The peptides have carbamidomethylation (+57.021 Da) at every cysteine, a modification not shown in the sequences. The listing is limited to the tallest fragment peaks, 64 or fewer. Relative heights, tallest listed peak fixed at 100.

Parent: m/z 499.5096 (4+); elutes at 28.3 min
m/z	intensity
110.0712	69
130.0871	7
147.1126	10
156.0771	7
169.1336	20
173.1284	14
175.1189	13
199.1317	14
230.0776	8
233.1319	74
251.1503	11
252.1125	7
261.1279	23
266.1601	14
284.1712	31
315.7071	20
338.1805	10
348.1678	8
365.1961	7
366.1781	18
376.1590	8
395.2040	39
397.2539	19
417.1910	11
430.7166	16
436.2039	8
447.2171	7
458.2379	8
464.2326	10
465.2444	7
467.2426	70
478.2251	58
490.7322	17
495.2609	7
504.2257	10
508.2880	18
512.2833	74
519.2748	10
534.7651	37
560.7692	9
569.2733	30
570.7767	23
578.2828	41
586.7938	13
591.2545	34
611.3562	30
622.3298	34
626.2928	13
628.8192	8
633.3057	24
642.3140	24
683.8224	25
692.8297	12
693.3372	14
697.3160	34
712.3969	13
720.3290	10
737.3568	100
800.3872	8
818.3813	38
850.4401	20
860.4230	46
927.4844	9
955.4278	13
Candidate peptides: {"RMESSINHISQTVDIHK": "90%"}
Formula: C83H139N27O28S | Explained intensity: 50% | Bond coverage: 13 of 16 | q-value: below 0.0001 | Stretches of unproven order: R1-E3, I6-N7
Assignments: 512.2833 -> y4+; 110.0712 -> immonium H; 478.2251 -> b8++; 578.2828 -> b10++; 818.3813 -> b7+; 534.7651 -> b9++; 591.2545 -> b5+; 284.1712 -> y2+; 611.3562 -> y5+; 569.2733 -> b10-H2O++; 683.8224 -> b12-H2O++; 633.3057 -> b11-H2O++; 642.3140 -> b11++; 397.2539 -> y3+; 366.1781 -> int. DIH; 199.1317 -> y3++; 693.3372 -> b12++ 13C; 266.1601 -> y2-H2O+; 712.3969 -> y6+; 955.4278 -> b8+; 692.8297 -> b12++; 251.1503 -> int. HI; 417.1910 -> b3+; 147.1126 -> y1+; 504.2257 -> b4+; 338.1805 -> int. HIS; 927.4844 -> y8+; 130.0871 -> y1-NH3+; 495.2609 -> y4-NH3+; 465.2444 -> int. VDIH

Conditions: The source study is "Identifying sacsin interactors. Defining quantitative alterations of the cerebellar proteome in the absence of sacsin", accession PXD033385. Species in the dataset: Homo sapiens and Mus musculus. Conditions of this sample: strain: C57BL/6; material: cerebellum; genotype: Sacs knockout; extract: whole tissue lysate (8 M urea); method: Orbitrap Exploris 480. The proteins underwent trypsin digestion. Fragmentation used: HCD.